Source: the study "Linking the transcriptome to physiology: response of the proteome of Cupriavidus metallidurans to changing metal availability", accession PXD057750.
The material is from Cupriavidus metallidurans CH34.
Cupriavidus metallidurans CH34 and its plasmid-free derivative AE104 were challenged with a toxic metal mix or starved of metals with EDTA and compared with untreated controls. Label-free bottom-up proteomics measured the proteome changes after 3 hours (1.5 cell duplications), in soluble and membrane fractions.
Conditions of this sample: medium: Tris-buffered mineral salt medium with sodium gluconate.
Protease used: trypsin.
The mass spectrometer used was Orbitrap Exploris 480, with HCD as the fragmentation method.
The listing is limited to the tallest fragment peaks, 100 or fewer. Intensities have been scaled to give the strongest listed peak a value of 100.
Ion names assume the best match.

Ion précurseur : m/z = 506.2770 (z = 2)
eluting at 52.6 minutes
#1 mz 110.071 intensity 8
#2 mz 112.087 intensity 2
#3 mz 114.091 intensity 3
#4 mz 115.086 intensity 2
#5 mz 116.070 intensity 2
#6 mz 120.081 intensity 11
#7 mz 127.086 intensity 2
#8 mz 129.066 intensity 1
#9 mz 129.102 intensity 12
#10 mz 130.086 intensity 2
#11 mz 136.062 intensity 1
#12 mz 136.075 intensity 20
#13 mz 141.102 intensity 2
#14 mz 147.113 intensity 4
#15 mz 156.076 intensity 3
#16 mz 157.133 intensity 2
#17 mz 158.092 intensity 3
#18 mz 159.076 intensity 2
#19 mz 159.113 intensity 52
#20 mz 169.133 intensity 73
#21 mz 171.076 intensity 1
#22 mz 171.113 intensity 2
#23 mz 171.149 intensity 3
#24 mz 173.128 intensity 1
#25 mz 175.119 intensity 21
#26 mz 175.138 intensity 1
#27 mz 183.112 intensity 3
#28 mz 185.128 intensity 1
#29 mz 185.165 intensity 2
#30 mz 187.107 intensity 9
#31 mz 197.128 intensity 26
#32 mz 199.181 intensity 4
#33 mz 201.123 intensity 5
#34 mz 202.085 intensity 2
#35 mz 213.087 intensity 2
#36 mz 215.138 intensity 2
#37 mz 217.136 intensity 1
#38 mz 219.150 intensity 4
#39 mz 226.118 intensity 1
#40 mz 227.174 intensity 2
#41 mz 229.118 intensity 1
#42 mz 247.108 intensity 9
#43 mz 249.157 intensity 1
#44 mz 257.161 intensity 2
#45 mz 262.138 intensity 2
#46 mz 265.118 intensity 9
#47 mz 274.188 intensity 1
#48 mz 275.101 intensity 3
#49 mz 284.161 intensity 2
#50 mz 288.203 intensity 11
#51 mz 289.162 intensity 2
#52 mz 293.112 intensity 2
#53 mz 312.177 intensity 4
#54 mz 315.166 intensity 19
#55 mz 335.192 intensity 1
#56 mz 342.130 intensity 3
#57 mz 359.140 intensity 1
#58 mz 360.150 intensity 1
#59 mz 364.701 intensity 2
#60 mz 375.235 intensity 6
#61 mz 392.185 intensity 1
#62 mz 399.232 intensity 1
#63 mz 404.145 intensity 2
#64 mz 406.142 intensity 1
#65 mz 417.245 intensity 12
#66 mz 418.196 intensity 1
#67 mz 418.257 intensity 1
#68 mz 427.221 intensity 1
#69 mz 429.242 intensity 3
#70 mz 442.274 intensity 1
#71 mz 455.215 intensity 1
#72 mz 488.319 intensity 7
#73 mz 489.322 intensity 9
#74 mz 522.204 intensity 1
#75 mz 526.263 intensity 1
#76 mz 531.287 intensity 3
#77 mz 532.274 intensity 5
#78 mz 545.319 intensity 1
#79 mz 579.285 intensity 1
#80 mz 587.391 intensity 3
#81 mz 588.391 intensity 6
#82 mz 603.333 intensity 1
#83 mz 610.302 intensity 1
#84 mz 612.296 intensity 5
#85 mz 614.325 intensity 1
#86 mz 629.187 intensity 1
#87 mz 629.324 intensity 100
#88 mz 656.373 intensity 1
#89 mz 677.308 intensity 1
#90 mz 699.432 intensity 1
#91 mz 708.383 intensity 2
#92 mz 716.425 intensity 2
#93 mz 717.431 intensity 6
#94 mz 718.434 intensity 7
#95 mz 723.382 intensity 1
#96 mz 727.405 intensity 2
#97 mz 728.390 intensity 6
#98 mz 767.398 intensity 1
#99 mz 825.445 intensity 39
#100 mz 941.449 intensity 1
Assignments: y1 = 175.12; y2 = 288.20; y3 = 417.25; y4 = 532.27; y5 = 629.32; y5²⁺ = 315.17; y6 = 728.39; y6²⁺ = 364.70; y7 = 825.45; b2 = 187.11; b3 = 284.16; y1-NH3 = 158.09; y3-H2O = 399.23; y5-NH3 = 612.30; a2 = 159.11; VP-CO internal = 169.13; VP internal = 197.13; PD internal = 213.09; PDE internal = 342.13; PDEI internal = 455.22; R-NH3 immonium = 112.09
ID: SVPVPDEIR (very strong)
Precursor mass error: -0.2 ppm; Intensity explained: 62%; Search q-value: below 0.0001; Order not shown by the fragments: S1-V2
Looks chimeric with: EYEVITVR, charge 2, m/z 504.77; its peaks: y2 = 274.19; b2 = 293.11; y3 = 375.24; y4 = 488.32; y5 = 587.39; y6 = 716.43